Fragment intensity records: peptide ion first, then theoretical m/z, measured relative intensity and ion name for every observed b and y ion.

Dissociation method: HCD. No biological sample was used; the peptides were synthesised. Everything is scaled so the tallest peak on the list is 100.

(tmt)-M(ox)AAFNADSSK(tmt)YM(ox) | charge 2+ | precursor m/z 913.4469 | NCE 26
#1 329.117 7 <y2>
#2 377.206 59 <b1>
#3 448.243 34 <b2>
#4 519.280 39 <b3>
#5 666.348 32 <b4>
#6 686.374 11 <y3>
#7 749.392 61 <b10^2+>
#8 773.406 11 <y4>
#9 780.391 18 <b5>
#10 830.924 80 <b11^2+>
#11 851.428 18 <b6>
#12 860.439 100 <y5>
#13 966.455 77 <b7>
#14 975.465 14 <y6>
#15 1046.503 12 <y7>
#16 1160.546 18 <y8>
#17 1307.614 12 <y9>
#18 1449.688 11 <y11>

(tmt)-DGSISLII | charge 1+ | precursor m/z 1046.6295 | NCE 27
#1 345.197 33 <b1>
#2 402.219 3 <b2>
#3 489.251 12 <b3>
#4 602.335 30 <b4>
#5 689.367 33 <b5>
#6 802.451 69 <b6>
#7 915.535 100 <b7>

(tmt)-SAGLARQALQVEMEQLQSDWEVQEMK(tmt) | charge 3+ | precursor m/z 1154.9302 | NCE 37
#1 317.202 16 <b1>
#2 376.276 100 <y1>
#3 388.239 13 <b2>
#4 393.245 14 <b6^2+>
#5 445.261 11 <b3>
#6 507.316 62 <y2>
#7 549.335 7 <b9^2+>
#8 558.345 7 <b4>
#9 613.364 63 <b10^2+>
#10 636.359 43 <y3>
#11 662.899 30 <b11^2+>
#12 727.420 81 <b12^2+>
#13 764.417 62 <y4>
#14 785.483 9 <b6>
#15 792.940 35 <b13^2+>
#16 857.461 80 <b14^2+>
#17 863.486 37 <y5>
#18 913.542 9 <b7>
#19 921.491 79 <b15^2+>
#20 978.033 14 <b16^2+>
#21 992.528 32 <y6>
#22 1042.062 20 <b17^2+>
#23 1097.663 9 <b9>
#24 1143.092 22 <b19^2+>
#25 1178.608 29 <y7>
#26 1225.721 7 <b10>
#27 1293.635 12 <y8>
#28 1380.667 18 <y9>
#29 1713.916 8 <b14>

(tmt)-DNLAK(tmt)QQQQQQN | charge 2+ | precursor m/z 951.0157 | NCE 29
#1 261.119 8 <y2>
#2 345.197 28 <b1>
#3 389.178 7 <y3>
#4 459.240 12 <b2>
#5 572.324 10 <b3>
#6 628.872 14 <b7^2+>
#7 643.361 16 <b4>
#8 645.295 5 <y5>
#9 692.901 32 <b8^2+>
#10 756.930 45 <b9^2+>
#11 820.960 86 <b10^2+>
#12 884.989 100 <b11^2+>
#13 1000.619 15 <b5>
#14 1128.678 9 <b6>
#15 1256.736 13 <b7>
#16 1258.670 8 <y8>
#17 1384.795 9 <b8>
#18 1512.854 6 <b9>

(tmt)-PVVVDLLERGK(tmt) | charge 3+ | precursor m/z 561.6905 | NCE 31
#1 295.203 9 <y3^2+>
#2 359.724 1 <y4^2+>
#3 376.276 2 <y1>
#4 426.291 5 <b2>
#5 433.297 10 <y2>
#6 472.808 100 <y6^2+>
#7 525.360 6 <b3>
#8 579.856 3 <y8^2+>
#9 624.428 3 <b4>
#10 625.887 3 <b9^2+>
#11 629.390 5 <y9^2+>
#12 678.924 3 <y10^2+>
#13 739.455 51 <b5>
#14 852.539 8 <b6>
#15 965.623 3 <b7>
#16 1094.666 2 <b8>
#17 1158.704 1 <y8>

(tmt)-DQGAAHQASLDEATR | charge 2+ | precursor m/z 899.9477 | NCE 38
#1 175.119 43 <y1>
#2 345.197 68 <b1>
#3 347.204 25 <y3>
#4 469.238 40 <b7^2+>
#5 473.256 29 <b2>
#6 476.246 100 <y4>
#7 530.277 21 <b3>
#8 601.314 54 <b4>
#9 662.328 24 <b11^2+>
#10 672.351 43 <b5>
#11 726.849 15 <b12^2+>
#12 791.389 19 <y7>
#13 809.410 42 <b6>
#14 862.427 21 <y8>
#15 937.469 18 <b7>
#16 990.485 34 <y9>
#17 1127.544 19 <y10>
#18 1323.649 22 <b11>

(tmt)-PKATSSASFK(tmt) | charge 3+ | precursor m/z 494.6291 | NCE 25
#1 228.163 4 <b2^2+>
#2 262.176 3 <y2^2+>
#3 263.681 16 <b3^2+>
#4 305.692 7 <y3^2+>
#5 314.205 25 <b4^2+>
#6 341.210 2 <y4^2+>
#7 357.721 13 <b5^2+>
#8 376.276 49 <y1>
#9 384.726 3 <y5^2+>
#10 401.237 17 <b6^2+>
#11 428.242 13 <y6^2+>
#12 436.756 20 <b7^2+>
#13 455.318 13 <b2>
#14 478.766 4 <y7^2+>
#15 480.272 21 <b8^2+>
#16 523.344 46 <y2>
#17 526.355 15 <b3>
#18 553.806 4 <b9^2+>
#19 610.376 100 <y3>
#20 627.403 11 <b4>
#21 681.413 33 <y4>
#22 714.435 6 <b5>
#23 768.445 30 <y5>
#24 801.467 4 <b6>
#25 855.477 23 <y6>
#26 872.504 4 <b7>
#27 956.525 3 <y7>

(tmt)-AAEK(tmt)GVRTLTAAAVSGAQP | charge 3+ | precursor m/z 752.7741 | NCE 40
#1 116.071 43 <y1>
#2 244.129 4 <y2>
#3 301.207 6 <b1>
#4 315.166 2 <y3>
#5 372.244 3 <b2>
#6 501.287 4 <b3>
#7 507.821 2 <b6^2+>
#8 585.872 5 <b7^2+>
#9 636.395 2 <b8^2+>
#10 692.937 3 <b9^2+>
#11 743.461 9 <b10^2+>
#12 778.980 28 <b11^2+>
#13 814.498 82 <b12^2+>
#14 850.017 100 <b13^2+>
#15 858.545 2 <b4>
#16 899.551 20 <b14^2+>
#17 915.566 1 <b5>
#18 943.067 13 <b15^2+>
#19 971.578 27 <b16^2+>
#20 1007.096 7 <b17^2+>
#21 1071.126 3 <b18^2+>

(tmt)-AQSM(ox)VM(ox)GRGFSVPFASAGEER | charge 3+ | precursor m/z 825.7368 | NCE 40
#1 175.119 66 <y1>
#2 301.207 38 <b1>
#3 304.162 62 <y2>
#4 429.266 25 <b2>
#5 482.230 6 <y9^2+>
#6 490.226 6 <y4>
#7 516.298 21 <b3>
#8 561.263 11 <y5>
#9 648.295 15 <y6>
#10 663.333 8 <b4>
#11 707.344 2 <b11^2+>
#12 719.332 20 <y7>
#13 755.376 8 <y14^2+>
#14 756.879 4 <b12^2+>
#15 762.402 8 <b5>
#16 783.887 13 <y15^2+>
#17 866.400 21 <y8>
#18 963.453 100 <y9>
#19 1062.521 16 <y10>
#20 1086.524 5 <b19^2+>
#21 1149.553 15 <y11>
#22 1296.622 6 <y12>
#23 1353.643 22 <y13>

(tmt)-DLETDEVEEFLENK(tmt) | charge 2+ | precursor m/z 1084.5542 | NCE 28
#1 345.197 55 <b1>
#2 376.276 42 <y1>
#3 458.281 24 <b2>
#4 490.319 61 <y2>
#5 587.324 62 <b3>
#6 619.361 42 <y3>
#7 688.371 25 <b4>
#8 732.445 26 <y4>
#9 803.398 100 <b5>
#10 879.514 36 <y5>
#11 932.441 32 <b6>
#12 1008.556 32 <y6>
#13 1031.509 40 <b7>
#14 1137.599 44 <y7>
#15 1160.552 35 <b8>
#16 1236.667 26 <y8>
#17 1289.595 29 <b9>
#18 1365.710 61 <y9>
#19 1436.663 26 <b10>
#20 1480.737 13 <y10>
#21 1549.747 11 <b11>
#22 1581.785 14 <y11>
#23 1678.790 23 <b12>
#24 1710.827 7 <y12>
#25 1792.833 7 <b13>

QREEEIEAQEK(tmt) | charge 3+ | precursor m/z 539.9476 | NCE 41
#1 285.167 5 <b2>
#2 336.651 5 <b5^2+>
#3 376.276 81 <y1>
#4 414.210 5 <b3>
#5 505.318 83 <y2>
#6 543.252 20 <b4>
#7 633.377 26 <y3>
#8 672.295 100 <b5>
#9 704.414 17 <y4>
#10 785.379 25 <b6>
#11 833.457 4 <y5>
#12 914.421 24 <b7>
#13 985.458 6 <b8>

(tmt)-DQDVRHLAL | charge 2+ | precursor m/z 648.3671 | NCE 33
#1 345.197 14 <b1>
#2 422.230 5 <b5^2+>
#3 453.282 8 <y4>
#4 473.256 5 <b2>
#5 490.759 5 <b6^2+>
#6 547.301 16 <b7^2+>
#7 582.820 19 <b8^2+>
#8 588.283 100 <b3>
#9 609.383 3 <y5>
#10 687.351 3 <b4>
#11 708.452 81 <y6>
#12 823.478 3 <y7>
#13 843.452 5 <b5>
#14 951.537 11 <y8>

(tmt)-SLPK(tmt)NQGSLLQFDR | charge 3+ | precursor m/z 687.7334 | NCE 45
#1 175.119 100 <y1>
#2 290.146 7 <y2>
#3 317.202 95 <b1>
#4 430.286 51 <b2>
#5 437.214 10 <y3>
#6 442.802 15 <b4^2+>
#7 499.824 12 <b5^2+>
#8 527.339 2 <b3>
#9 563.853 9 <b6^2+>
#10 565.273 11 <y4>
#11 592.364 20 <b7^2+>
#12 635.880 37 <b8^2+>
#13 678.357 6 <y5>
#14 692.422 12 <b9^2+>
#15 748.964 3 <b10^2+>
#16 767.931 2 <y11^2+>
#17 791.441 7 <y6>
#18 812.993 2 <b11^2+>
#19 816.457 12 <y12^2+>
#20 878.473 7 <y7>
#21 935.495 20 <y8>
#22 998.640 2 <b5>
#23 1063.553 9 <y9>
#24 1177.596 18 <y10>